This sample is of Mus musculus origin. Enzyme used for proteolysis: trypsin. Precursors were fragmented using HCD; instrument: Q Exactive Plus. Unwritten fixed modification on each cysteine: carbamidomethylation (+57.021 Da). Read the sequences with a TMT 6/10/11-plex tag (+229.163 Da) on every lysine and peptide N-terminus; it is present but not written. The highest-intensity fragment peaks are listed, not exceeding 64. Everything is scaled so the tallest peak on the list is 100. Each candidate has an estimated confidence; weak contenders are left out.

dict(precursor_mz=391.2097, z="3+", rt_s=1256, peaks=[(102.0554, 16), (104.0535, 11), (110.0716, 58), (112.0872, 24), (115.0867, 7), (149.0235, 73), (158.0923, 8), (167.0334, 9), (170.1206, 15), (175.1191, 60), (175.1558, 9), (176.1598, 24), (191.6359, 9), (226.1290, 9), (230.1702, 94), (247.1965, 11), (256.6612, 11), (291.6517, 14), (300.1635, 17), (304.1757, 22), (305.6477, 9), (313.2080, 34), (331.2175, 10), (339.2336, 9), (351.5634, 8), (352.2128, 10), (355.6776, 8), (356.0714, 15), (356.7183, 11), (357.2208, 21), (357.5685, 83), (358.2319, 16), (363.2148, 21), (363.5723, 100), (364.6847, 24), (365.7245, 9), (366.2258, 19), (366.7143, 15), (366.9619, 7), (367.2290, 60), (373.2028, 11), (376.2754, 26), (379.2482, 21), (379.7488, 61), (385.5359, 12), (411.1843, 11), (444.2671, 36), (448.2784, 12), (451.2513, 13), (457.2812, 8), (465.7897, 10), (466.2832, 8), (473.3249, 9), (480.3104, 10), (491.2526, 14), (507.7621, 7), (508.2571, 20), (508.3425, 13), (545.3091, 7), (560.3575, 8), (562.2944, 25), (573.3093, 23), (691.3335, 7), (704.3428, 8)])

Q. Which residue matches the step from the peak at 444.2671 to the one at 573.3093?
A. The residue mass of glutamate (E) is 129.0426, which matches the gap of 129.0422.

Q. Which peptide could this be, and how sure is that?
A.
  VDEMHRR (0.90)

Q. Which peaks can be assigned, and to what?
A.
102.0554 → immonium E
104.0535 → immonium M
110.0716 → immonium H
112.0872 → immonium R-NH3
158.0923 → y1-NH3
175.1191 → y1
226.1290 → y3-NH3++
230.1702 → tag ion
291.6517 → y4-NH3++
300.1635 → y4++
313.2080 → y2-H2O
331.2175 → y2
355.6776 → y5-H2O++
364.6847 → y5++
385.5359 → parent-NH3+++
444.2671 → b2
451.2513 → y3-NH3
545.3091 → a3
573.3093 → b3
704.3428 → b4

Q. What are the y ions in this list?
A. y1, y2, y4 and y5.

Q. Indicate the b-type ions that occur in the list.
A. b2, b3 and b4.

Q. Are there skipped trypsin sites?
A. Uncut after R6; total 1.